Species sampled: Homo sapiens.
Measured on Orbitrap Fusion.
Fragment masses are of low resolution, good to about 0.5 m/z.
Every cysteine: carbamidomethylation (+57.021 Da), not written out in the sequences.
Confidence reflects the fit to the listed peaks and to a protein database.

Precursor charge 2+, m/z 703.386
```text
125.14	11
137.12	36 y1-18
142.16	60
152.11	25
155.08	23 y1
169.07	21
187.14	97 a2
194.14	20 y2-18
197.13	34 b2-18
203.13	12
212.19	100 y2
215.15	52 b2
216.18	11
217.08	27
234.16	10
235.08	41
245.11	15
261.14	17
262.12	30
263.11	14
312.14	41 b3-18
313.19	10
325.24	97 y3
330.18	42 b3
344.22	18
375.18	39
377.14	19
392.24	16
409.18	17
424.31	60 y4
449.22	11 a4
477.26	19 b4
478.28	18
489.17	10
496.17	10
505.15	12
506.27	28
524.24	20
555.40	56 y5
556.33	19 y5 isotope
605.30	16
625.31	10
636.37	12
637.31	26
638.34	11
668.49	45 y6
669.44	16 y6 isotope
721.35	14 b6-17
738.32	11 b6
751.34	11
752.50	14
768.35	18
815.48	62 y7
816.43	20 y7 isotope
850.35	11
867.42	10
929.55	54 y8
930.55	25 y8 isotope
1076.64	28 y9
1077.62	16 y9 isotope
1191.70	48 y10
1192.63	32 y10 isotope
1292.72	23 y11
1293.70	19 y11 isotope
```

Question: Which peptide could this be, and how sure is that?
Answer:
1. LTDFNFLMVLGK(+8.01)	99%

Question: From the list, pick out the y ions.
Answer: y1, y2, y3, y4, y5, y6, y7, y8, y9, y10 and y11.

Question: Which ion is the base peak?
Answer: The ion at m/z 212.19 is y2, corresponding to the last 2 residues (GK), charge 1+.